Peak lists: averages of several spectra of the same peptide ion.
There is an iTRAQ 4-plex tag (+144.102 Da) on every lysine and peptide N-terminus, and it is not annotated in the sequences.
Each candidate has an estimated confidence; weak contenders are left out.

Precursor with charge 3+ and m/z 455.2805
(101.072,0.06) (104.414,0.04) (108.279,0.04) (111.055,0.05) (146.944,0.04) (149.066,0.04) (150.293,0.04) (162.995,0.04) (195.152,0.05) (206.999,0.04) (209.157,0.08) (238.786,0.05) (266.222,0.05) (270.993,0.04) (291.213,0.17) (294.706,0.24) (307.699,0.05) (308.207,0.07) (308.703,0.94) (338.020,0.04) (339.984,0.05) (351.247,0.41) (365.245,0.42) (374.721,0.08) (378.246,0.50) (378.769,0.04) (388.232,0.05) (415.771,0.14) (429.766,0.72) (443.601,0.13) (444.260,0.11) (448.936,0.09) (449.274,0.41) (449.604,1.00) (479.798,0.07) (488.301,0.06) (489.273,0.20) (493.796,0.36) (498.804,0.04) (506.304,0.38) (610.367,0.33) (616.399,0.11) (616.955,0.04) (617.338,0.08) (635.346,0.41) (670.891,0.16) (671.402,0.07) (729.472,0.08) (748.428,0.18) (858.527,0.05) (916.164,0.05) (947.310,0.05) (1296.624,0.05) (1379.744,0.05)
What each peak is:
- prec-NH3+++, 449.604
- b3++, 308.703
- b5++, 429.766
- y2, 378.246
- b4++, 365.245
- y4, 635.346
- prec-H2O+++, 449.274
- y3, 506.304
- b6++, 493.796
- y3-NH3, 489.273
- y5, 748.428
- y1, 291.213
- b3, 616.399
- b1++, 209.157
- y4-H2O, 617.338
- y5++, 374.721
- Q immonium, 101.072
- y3-H2O, 488.301
- b5, 858.527
Putative peptide: KAQLEQSK, very strong
Calculated mass: 1362.8196 Da | Residues the ladder does not order: A2-Q3

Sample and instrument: The sample was prepared from Plasmodium falciparum. Fragmentation method: HCD.